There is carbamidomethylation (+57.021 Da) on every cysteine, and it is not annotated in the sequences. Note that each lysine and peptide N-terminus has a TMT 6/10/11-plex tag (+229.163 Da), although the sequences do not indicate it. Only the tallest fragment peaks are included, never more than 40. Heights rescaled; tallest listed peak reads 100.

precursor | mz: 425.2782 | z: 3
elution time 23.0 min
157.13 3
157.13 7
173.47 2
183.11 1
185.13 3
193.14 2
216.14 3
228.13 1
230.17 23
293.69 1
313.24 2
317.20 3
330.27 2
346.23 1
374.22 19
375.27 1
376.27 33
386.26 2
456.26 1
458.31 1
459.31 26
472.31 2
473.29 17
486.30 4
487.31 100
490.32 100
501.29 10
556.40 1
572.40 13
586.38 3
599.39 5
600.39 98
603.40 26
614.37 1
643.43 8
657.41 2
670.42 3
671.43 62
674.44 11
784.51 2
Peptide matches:
1) SGLLALNK 99%
Mods: only the fixed ones
Formula: C52[13C]8H106N12[15N]2O15
Error: -3.4 ppm
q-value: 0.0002
Source protein: ATP citrate synthase (CTHT_0015970, G0S248)
Location: 88-95
Order not fixed by the main ion series: none
Peaks accounted for:
487.31	b3
490.32	y2
600.39	b4
671.43	b5
376.27	y1
603.40	y3
459.31	a3
230.17	whole tag
374.22	b2
473.29	y2-NH3
572.40	a4
674.44	y4
643.43	a5
157.13	LA-CO internal
586.38	y3-NH3
317.20	b1
185.13	LA internal
657.41	y4-NH3
784.51	b6
228.13	LN internal
346.23	a2
293.69	y3-NH3++

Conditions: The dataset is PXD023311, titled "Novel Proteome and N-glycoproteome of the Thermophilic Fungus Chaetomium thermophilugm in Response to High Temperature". The sample comes from Thermochaetoides thermophila. The study asks how the thermophilic fungus Chaetomium thermophilum adapts to high temperature. Mycelia grown for 3 days at the minimum, optimum and maximum growth temperatures (30, 50 and 55 °C) were compared by TMT-labelled quantitative proteomics and HILIC-enriched N-glycoproteomics. Recorded for this sample: strain: CGMCC 3.17990; material: mycelium; medium: CCM medium; time: 3 days growth; temperature: 30, 50 and 55 °C mixed in one TMT set; fraction: 10. The digestion used trypsin. Data were collected with HCD fragmentation on Q Exactive Plus.